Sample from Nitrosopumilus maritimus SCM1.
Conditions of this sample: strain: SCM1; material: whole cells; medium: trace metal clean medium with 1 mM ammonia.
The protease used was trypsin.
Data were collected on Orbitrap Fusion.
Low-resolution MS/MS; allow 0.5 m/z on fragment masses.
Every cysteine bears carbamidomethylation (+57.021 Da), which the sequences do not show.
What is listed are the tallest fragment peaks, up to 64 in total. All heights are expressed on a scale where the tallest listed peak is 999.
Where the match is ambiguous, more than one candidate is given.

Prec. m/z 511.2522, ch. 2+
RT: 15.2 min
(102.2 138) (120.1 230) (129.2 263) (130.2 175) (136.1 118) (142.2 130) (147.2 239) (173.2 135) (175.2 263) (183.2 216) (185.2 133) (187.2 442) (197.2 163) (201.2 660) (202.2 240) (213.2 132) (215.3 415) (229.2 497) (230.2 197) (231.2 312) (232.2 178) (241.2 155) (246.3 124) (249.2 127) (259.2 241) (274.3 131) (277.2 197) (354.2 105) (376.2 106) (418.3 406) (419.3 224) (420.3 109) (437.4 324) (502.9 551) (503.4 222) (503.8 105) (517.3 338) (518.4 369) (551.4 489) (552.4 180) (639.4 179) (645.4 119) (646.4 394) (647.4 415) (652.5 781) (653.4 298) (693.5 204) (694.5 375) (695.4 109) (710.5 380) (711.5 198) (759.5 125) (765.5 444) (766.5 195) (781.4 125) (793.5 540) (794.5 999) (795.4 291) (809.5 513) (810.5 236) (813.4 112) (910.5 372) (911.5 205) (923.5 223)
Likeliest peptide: VEFEVGEGR, 0.99
Chemical formula: C44H68N12O16 | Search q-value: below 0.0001 | Protein: Cold-shock DNA-binding domain protein (Nmar_0527, A9A210) | Position in protein: 43-51 | Species: Nitrosopumilus maritimus | Observed mass: 1020.490 Da | Stretches of unproven order: V1-E2, G6-E7
Peak labels:
imm. F: 120.1
y1+: 175.2
a2+: 201.2
b2+: 229.2
y2+: 232.2
y5++: 259.2
b3+: 376.2
y4+: 418.3
y5+: 517.3
y6+: 646.4
y7+: 793.5